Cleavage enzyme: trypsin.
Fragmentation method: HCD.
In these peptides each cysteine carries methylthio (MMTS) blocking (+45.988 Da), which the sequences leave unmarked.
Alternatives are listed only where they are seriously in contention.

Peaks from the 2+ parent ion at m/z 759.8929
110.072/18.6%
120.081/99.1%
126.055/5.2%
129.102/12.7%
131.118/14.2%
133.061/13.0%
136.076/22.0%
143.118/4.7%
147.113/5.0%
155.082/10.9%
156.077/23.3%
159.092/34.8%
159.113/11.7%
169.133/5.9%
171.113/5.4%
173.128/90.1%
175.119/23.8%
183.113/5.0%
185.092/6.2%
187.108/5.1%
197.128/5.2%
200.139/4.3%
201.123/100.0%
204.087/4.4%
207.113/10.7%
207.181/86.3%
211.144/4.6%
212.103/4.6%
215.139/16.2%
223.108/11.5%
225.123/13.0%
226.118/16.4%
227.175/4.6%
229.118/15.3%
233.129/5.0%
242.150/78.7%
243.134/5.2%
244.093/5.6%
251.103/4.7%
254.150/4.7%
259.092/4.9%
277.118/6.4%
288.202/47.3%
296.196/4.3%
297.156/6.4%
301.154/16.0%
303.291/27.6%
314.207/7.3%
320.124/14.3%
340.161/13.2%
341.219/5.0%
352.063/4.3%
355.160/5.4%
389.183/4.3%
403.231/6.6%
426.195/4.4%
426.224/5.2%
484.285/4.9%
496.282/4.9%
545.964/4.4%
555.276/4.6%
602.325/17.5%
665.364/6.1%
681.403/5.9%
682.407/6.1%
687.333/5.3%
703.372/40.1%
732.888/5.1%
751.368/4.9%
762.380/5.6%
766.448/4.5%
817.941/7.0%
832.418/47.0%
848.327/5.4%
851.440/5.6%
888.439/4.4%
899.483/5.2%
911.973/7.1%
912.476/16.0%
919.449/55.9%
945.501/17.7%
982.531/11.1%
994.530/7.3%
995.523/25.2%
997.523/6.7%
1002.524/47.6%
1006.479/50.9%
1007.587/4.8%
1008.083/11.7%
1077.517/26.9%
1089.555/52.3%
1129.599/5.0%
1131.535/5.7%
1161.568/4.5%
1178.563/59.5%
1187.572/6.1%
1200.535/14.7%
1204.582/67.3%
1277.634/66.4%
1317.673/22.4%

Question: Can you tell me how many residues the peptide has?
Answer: It has 14 residues.

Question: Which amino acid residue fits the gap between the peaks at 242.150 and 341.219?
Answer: The observed gap, 99.069, agrees with the residue mass of valine (V), 99.068.

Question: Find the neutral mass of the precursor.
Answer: (m/z − 1.00728) × 2 = 1517.771 Da.

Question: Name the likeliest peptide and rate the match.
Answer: LQVTASPQSLCGLR - 98%

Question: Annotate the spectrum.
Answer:
* 175.119 = y1
* 288.202 = y2
* 919.449 = y8
* 1006.479 = y9
* 1077.517 = y10
* 1178.563 = y11
* 1277.634 = y12
* 242.150 = b2
* 341.219 = b3
* 912.476 = b9
* 225.123 = b2-NH3
Likely also present: SLLDSGLETAQDLR (2+), giving b2 201.123, b3 314.207, y3 403.231, y5 602.325, y6 703.372, y7 832.418, y8 945.501, y9 1002.524, y10 1089.555, y11 1204.582